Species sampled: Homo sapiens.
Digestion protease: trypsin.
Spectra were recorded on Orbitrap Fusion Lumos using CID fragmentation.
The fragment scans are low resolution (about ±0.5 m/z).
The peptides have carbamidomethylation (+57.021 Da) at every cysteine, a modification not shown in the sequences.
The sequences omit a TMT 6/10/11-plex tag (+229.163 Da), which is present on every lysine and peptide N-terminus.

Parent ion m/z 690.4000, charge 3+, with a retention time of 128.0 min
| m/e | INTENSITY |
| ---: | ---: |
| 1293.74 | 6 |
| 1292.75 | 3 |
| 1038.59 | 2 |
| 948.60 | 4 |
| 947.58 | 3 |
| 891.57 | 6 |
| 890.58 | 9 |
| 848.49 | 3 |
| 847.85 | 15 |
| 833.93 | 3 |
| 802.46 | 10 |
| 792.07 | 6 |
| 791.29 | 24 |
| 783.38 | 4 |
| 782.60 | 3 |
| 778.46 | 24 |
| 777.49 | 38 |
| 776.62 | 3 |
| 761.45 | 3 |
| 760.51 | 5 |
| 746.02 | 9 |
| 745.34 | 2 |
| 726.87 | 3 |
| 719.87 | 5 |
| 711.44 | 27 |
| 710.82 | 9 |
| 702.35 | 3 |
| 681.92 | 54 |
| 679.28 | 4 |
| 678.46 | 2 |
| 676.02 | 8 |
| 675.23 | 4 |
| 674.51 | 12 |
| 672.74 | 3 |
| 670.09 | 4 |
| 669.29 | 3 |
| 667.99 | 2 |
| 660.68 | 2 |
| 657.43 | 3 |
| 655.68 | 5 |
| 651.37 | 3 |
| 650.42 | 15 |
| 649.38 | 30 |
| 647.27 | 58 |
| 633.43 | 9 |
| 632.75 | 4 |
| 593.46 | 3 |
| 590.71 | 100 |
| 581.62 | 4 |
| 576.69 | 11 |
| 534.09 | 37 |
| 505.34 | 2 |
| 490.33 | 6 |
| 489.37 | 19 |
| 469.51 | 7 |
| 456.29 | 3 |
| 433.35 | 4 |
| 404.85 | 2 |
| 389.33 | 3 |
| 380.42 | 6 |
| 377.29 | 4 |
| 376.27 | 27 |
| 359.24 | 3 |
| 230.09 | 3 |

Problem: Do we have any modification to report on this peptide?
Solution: No, none.

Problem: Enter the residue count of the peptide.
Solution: 13 residues in total.

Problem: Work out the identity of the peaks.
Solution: y1 (376.27), y2 (489.37), y3 (649.38), y4 (777.49), y4++ (389.33), y5 (890.58), y12+++ (576.69), b2 (456.29), b3 (593.46), b5++ (404.85), b6++ (469.51), b7++ (534.09), b8++ (590.71), b9 (1292.75), b9++ (647.27), b10++ (710.82), b11++ (791.29), b12++ (847.85), y1-NH3 (359.24), y4-NH3 (760.51), y1 iso1 (377.29), y2 iso1 (490.33), y3 iso1 (650.42), y4-NH3 iso1 (761.45), y4 iso1 (778.46), y5 iso1 (891.57)

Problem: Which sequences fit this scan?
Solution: LIHSQEELIQCLK
Assignment confidence: high, 99%

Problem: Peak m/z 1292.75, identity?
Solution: Peak m/z 1292.75 -> b9: the first 9 residues (LIHSQEELI), charge 1+.

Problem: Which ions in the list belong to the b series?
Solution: b2, b3, b5, b6, b7, b8, b9, b10, b11 and b12.

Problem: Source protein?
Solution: Kinesin-like protein KIF21B (KIF21B, O75037), residues 193 to 205.